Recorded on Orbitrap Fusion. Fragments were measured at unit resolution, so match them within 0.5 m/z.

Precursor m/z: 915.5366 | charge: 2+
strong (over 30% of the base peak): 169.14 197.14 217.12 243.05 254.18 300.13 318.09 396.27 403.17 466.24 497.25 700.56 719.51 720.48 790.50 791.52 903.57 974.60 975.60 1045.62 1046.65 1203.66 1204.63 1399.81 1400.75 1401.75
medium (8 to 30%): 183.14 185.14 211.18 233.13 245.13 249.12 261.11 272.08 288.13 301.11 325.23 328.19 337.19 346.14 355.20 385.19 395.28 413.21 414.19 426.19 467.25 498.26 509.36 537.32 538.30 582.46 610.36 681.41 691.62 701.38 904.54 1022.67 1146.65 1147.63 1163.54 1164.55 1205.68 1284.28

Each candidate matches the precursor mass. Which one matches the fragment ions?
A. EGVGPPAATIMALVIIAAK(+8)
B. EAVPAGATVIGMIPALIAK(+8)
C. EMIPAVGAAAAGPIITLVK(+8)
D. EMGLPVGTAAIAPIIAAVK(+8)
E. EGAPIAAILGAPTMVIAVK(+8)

The peptide is EMGLPVGTAAIAPIIAAVK(+8) (D). Counting the matched b and y ions gives 1 for A, 1 for B, 3 for C, 15 for D and 6 for E.

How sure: 99%
Fragment assignments: {"y2": 254.18, "y3": 325.23, "y4": 396.27, "y5": 509.36, "y7": 719.51, "y8": 790.50, "y9": 903.57, "y10": 974.60, "y11": 1045.62, "y12": 1146.65, "y13": 1203.66, "y15": 1399.81, "y15++": 700.56, "b2": 261.11, "b3": 318.09, "b2-H2O": 243.05, "b3-H2O": 300.13, "b4-H2O": 413.21, "a2": 233.13, "a4": 403.17, "y7 iso1": 720.48, "y8 iso1": 791.52, "y9 iso1": 904.54, "y10 iso1": 975.60, "y11 iso1": 1046.65, "y12 iso1": 1147.63, "y13 iso1": 1204.63, "y15 iso1": 1400.75}